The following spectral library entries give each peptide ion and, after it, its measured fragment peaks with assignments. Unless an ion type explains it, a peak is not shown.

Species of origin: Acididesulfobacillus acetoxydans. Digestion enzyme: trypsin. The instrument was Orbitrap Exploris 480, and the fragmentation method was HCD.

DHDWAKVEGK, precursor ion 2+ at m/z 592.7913
101.109, 8 "Imm-K"
110.072, 24 "Imm-H"
129.103, 100 "y1-H2O"
130.088, 14 "y1-NH3"
200.142, 14 "int(AK)"
204.135, 42 "y2"
225.100, 21 "a2"
253.094, 80 "b2"
315.168, 9 "y3-H2O"
368.122, 44 "b3"
432.248, 12 "y4"
535.277, 51 "y9++"
554.205, 17 "b4"
625.242, 15 "b5"
631.382, 26 "y6"
817.465, 30 "y7"
834.403, 9 "b7-H2O"
852.407, 13 "b7"
914.481, 10 "y8-H2O"
932.494, 49 "y8"
Confidence: confident

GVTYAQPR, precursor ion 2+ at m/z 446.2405
101.071, 14 "Imm-Q"
129.103, 100 "a2"
136.076, 5 "Imm-Y"
157.098, 18 "b2"
175.120, 11 "y1"
237.125, 27 "int(TY-CO)"
240.136, 5 "b3-H2O"
255.147, 7 "y2-NH3"
258.146, 7 "b3"
265.120, 6 "int(TY)"
272.173, 15 "y2"
400.234, 8 "y3"
471.271, 61 "y4"
634.334, 38 "y5"
735.383, 59 "y6"
Confidence: confident

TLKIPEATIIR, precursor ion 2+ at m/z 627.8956
102.056, 4 "Imm-E"
145.098, 10 "int(AT-CO)"
173.093, 9 "int(AT)"
175.120, 7 "y1"
187.145, 9 "a2"
201.088, 4 "int(EA)"
215.140, 5 "b2"
242.188, 4 "int(LK)"
343.236, 9 "b3"
400.240, 6 "y7++"
438.308, 5 "b4-H2O"
456.321, 25 "b4"
520.826, 5 "y9++"
555.364, 3 "y5-H2O"
573.373, 4 "y5"
799.473, 100 "y7"
912.559, 19 "y8"
1040.649, 8 "y9"
Confidence: confident